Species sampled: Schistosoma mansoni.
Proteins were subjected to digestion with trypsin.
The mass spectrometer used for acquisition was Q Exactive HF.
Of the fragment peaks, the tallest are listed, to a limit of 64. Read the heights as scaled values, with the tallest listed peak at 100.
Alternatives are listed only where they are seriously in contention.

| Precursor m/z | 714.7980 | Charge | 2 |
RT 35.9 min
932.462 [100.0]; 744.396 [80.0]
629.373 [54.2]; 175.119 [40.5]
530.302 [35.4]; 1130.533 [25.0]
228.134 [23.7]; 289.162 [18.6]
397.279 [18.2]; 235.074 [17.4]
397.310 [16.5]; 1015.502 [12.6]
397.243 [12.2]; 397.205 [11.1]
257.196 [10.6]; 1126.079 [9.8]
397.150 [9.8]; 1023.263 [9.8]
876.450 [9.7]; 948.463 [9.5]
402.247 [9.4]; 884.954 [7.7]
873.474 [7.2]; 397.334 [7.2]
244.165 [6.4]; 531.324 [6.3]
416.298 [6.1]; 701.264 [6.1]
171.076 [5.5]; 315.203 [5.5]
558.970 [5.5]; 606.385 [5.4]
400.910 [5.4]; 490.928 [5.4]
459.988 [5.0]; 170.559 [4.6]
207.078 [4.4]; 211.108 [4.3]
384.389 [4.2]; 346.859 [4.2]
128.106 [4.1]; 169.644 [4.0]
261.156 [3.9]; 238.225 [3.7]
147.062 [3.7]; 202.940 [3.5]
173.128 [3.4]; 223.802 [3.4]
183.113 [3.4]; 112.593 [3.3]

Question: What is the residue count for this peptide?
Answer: A total of 12 residues.

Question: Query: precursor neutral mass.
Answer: First m/z − 1.00728, then × 2: 1427.581 Da.

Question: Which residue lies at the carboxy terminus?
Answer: It is arginine (R).

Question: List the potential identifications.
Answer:
* M(+15.99)SDM(+15.99)GMDVQINR, 98%

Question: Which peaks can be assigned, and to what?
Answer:
171.076: b2-CH4SO
175.119: y1
207.078: a2
228.134: int(VQ)
235.074: b2
289.162: y2
402.247: y3
530.302: y4
629.373: y5
744.396: y6
932.462: y8
1015.502: y9-CH4SO

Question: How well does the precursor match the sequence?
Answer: That is an error of -2.0 ppm, since the calculated m/z is 714.7994.

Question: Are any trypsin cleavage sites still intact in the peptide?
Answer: No site was missed.

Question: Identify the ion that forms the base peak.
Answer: The peak at m/z 932.462 is y8: the last 8 residues (GMDVQINR), charge 1+.

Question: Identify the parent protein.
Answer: Calponin (G4LUS0), residues 5 to 16 (not unique: other genes encoding it, 1).